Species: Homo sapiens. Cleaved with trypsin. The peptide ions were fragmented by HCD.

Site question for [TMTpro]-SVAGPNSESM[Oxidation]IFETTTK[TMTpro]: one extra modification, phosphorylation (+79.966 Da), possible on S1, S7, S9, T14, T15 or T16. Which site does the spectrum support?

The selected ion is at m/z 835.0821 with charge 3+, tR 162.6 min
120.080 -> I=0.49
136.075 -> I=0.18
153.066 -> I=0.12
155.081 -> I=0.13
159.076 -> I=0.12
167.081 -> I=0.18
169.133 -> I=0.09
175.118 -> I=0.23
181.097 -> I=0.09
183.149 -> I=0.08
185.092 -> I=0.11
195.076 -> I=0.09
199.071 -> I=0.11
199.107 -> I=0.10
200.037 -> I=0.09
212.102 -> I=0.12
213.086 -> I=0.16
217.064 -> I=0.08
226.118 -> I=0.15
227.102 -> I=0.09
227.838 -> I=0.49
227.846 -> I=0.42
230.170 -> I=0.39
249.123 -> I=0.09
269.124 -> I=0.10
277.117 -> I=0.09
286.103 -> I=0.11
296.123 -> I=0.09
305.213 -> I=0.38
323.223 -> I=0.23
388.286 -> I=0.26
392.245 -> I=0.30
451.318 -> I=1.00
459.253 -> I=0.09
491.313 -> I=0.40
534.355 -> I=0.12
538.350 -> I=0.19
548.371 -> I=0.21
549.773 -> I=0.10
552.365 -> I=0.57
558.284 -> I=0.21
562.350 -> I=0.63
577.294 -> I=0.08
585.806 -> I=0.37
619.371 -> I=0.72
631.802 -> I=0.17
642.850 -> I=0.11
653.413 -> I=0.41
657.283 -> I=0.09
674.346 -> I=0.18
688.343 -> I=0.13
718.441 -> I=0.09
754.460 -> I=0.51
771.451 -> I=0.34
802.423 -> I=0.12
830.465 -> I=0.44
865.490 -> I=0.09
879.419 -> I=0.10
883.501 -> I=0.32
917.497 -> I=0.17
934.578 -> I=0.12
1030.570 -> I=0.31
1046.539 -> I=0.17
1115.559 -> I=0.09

Modification site S9, peptide [TMTpro]-SVAGPNSES[Phospho]M[Oxidation]IFETTTK[TMTpro]. S9 accounts for b7 at 917.497 and b8 at 1046.539, which S7 cannot do. A fit to y4 at 754.460, y5 at 883.501 and y6 at 1030.570 is obtained with S9 and not with T14. For y3 at 653.413, y4 at 754.460 and y5 at 883.501, S9 gives a match and placement on T15 gives none.

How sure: almost certain
Assignments:
imm. F	120.080
int GP	155.081
int PN	212.102
int AGP	226.118
int FE-CO	249.123
int GPN	269.124
int FE	277.117
cleaved tag	305.213
b1	392.245
y1	451.318
b2	491.313
a3	534.355
y2	552.365
b3	562.350
b4	619.371
y3	653.413
y4	754.460
parent-H3PO4+++	802.423
b6	830.465
y5-H2O	865.490
y5	883.501
b7	917.497
y6	1030.570
b8	1046.539
b9-H3PO4	1115.559